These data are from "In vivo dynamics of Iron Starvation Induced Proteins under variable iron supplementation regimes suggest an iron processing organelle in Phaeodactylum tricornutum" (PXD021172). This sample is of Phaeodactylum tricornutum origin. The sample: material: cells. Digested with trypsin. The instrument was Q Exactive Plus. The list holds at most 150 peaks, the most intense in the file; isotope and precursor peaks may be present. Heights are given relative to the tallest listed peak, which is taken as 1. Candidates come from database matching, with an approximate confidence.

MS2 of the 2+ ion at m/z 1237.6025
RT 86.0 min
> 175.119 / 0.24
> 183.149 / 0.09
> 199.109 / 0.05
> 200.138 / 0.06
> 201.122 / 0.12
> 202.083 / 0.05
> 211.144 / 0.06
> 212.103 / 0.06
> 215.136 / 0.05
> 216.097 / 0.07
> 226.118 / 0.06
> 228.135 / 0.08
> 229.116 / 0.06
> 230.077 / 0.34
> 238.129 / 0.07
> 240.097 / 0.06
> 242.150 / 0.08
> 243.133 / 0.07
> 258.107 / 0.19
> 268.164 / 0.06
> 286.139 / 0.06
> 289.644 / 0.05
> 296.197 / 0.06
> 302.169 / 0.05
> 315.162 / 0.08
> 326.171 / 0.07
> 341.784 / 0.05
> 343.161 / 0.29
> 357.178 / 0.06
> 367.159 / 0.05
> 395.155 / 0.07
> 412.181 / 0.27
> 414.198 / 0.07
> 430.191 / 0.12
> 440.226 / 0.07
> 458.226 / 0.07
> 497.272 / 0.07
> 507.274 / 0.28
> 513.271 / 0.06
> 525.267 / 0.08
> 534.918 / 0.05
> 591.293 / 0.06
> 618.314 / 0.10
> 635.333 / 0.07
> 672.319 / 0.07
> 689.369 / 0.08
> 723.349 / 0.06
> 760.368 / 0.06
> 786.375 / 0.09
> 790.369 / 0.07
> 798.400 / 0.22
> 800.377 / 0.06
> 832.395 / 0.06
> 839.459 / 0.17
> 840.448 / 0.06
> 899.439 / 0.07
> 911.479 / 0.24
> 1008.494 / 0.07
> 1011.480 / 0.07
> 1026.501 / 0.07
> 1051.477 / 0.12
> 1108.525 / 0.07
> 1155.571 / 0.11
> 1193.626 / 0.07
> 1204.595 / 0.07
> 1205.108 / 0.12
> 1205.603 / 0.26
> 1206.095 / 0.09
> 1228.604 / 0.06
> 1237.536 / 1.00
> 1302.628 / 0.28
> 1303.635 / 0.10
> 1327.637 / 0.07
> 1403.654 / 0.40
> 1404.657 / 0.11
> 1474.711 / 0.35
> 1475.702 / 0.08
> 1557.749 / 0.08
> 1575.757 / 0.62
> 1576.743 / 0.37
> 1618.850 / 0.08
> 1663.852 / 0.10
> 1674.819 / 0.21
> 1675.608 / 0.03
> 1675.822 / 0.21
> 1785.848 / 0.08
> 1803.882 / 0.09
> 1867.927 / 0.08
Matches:
1. NDISLEQVTATFEDLYQGTTTK (99%)
PTMs: none | Molecular formula: C107H168N26O41 | Calculated mass: 2473.1860 Da | Precursor error: +1.8 ppm | Explained intensity: 54% | Taxon: Phaeodactylum tricornutum
Fragment ions:
  1575.76 y14
  1403.65 y12
  1474.71 y13
  230.08 b2
  343.16 b3
  507.27 y5
  1302.63 y11
  412.18 b4-H2O
  911.48 y8
  798.40 y7
  1674.82 y15
  1675.82 y15 M+1
  258.11 internal EQ
  430.19 b4
  201.12 internal IS
  1155.57 y10
  1404.66 y12 M+1
  1303.64 y11 M+1
  618.31 y6-NH3
  1475.70 y13 M+1
  1557.75 y14-H2O
  228.14 internal QV
  525.27 b5-H2O
  315.16 a3
  1785.85 y16-NH3
  635.33 y6
  1008.49 y9-H2O
  243.13 internal LE
  672.32 b6
  1026.50 y9
  458.23 internal SLEQ
  899.44 b8
  800.38 b7
  240.10 internal EQ-H2O
  357.18 internal EQV
  1228.60 p-H2O^2
  200.14 internal QV-CO
  229.12 internal DI
  202.08 a2